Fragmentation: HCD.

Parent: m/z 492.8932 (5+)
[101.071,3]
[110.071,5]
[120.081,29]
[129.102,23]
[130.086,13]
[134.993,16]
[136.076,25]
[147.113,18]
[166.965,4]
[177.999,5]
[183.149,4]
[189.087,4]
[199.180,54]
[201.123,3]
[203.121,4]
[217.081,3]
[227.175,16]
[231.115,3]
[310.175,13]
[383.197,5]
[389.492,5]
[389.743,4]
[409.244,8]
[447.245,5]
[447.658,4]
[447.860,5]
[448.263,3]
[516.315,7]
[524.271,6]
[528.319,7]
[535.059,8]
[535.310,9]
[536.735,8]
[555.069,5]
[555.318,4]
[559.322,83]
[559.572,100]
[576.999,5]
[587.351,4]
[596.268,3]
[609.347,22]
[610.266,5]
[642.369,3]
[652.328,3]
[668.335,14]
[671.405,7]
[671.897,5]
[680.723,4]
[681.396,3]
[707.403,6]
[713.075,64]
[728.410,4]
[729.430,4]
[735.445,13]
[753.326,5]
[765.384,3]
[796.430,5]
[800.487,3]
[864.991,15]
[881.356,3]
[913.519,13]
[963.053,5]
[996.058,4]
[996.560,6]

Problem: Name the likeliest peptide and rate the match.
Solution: {"ILPPTRPTDKPLRLPLQDVYK": 0.99}

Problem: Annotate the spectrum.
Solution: y18+++ (713.075) | a2 (199.180) | immonium Y (136.076) | y1-H2O (129.102) | y1 (147.113) | b2 (227.175) | internal PTRPTD (668.335) | y12++ (735.445) | y2 (310.175) | y1-NH3 (130.086) | y3 (409.244) | y4 (524.271) | y19^5 M+1 (447.860) | y17+++ (680.723) | y19^5 (447.658) | immonium Q (101.071) | y5 (652.328)